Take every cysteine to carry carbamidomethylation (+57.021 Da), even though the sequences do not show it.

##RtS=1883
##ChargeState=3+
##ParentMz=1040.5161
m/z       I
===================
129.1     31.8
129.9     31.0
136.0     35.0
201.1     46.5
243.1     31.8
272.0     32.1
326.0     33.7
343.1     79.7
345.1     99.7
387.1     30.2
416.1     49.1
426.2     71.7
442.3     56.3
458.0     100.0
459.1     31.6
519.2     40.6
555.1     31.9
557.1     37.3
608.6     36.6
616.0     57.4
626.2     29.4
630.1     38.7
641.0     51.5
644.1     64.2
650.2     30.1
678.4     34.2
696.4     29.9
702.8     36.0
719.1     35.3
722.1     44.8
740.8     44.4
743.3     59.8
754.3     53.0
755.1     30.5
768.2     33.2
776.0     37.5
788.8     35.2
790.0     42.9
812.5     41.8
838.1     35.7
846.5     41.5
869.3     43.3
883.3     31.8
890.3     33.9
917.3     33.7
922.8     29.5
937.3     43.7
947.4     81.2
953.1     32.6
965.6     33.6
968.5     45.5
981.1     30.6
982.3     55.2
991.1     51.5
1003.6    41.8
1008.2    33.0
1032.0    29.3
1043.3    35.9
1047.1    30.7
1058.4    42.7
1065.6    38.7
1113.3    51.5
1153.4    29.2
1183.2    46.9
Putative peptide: VSEAFHYLSHAQHAISDLMLDLSQPGPR
Posterior probability: 90%
Lower-ranked matches: none found
Modifications: none
Chemical formula: C138H211N39O42S
Precursor error: -1.0 ppm
Intensity explained: 26%
Cleavages seen: 11 of 27
Explained peaks: imm(Y) = 136.0, y(2) = 272.0, b(4) = 387.1, y(4) = 426.2, b(17)-NH3^3+ or b(17)-H2O^3+ = 626.2, y(6) = 641.0, y(19)^3+ = 696.4, y(7) = 754.3, b(14)^2+ = 790.0, b(15)^2+ = 846.5, y(8) = 869.3, b(17)^2+ or b(8) = 947.4, y(9) = 982.3, y(19)^2+ = 1043.3, y(10) = 1113.3, b(10)-H2O = 1153.4

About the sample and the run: Organisms in this study: Drosophila melanogaster and Homo sapiens. Sample details: strain: S2. The peptides come from proteins digested with trypsin. For these measurements the instrument was Orbitrap Fusion. Fragments were measured at unit resolution, so match them within 0.5 m/z.